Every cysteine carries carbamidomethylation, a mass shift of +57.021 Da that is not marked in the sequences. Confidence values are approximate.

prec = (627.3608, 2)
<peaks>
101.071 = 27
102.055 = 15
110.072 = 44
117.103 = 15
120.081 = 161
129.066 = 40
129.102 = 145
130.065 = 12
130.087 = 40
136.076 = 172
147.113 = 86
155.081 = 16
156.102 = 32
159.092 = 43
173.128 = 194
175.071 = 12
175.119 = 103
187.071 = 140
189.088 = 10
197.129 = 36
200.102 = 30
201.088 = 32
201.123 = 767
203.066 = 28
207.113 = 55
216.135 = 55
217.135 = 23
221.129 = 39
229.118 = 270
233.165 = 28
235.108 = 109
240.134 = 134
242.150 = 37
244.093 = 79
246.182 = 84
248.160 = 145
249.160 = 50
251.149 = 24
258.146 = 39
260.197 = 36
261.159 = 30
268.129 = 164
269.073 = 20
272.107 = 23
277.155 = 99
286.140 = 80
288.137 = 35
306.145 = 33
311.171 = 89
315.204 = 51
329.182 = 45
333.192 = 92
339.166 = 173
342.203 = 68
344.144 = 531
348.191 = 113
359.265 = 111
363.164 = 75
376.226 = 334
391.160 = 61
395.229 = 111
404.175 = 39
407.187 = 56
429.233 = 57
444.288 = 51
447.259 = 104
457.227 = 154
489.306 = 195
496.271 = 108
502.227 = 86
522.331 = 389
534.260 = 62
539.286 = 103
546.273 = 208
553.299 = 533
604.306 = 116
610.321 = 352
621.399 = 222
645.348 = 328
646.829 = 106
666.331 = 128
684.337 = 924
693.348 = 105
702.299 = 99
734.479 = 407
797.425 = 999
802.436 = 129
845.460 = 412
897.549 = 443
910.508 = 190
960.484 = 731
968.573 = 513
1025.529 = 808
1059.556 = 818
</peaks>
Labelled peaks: 968.573 is y8; 897.549 is y7; 734.479 is y6; 522.331 is y4; 376.226 is int YLV; 621.399 is y5; 489.306 is int LVYL; 339.166 is b4-18; 136.076 is Y immonium; 268.129 is b3-18; 129.102 is y1-18; 187.071 is b2; 348.191 is int AYL; 359.265 is y3; 447.259 is int VAYL; 539.286 is int YLVY; 502.227 is b5-18; 147.113 is y1; 246.182 is y2; 286.140 is b3; 130.087 is y1-17; 258.146 is a3; 102.055 is a1
Putative IDs:
1) EGVAYLVYLVK - 99%
Modified residues: none
Elemental formula: C61H96N12O16
Backbone bonds with an ion: 9 of 10
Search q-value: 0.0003
Source protein: Uncharacterized protein (PPAR00522_LOCUS12654, A0A7S0YFB7)
Measured neutral mass: 1252.707 Da
Residues whose order the peaks leave open: E1-G2

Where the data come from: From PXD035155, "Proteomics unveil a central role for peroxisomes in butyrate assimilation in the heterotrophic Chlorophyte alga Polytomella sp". The sample analysed here came from Polytomella sp. SAG 198.80. Recorded for this sample: strain: SAG 198.80; material: cells; medium: HBP medium with butyrate (1 gC/L); time: exponential growth phase. Proteins were digested with trypsin. These spectra were measured on Q Exactive HF.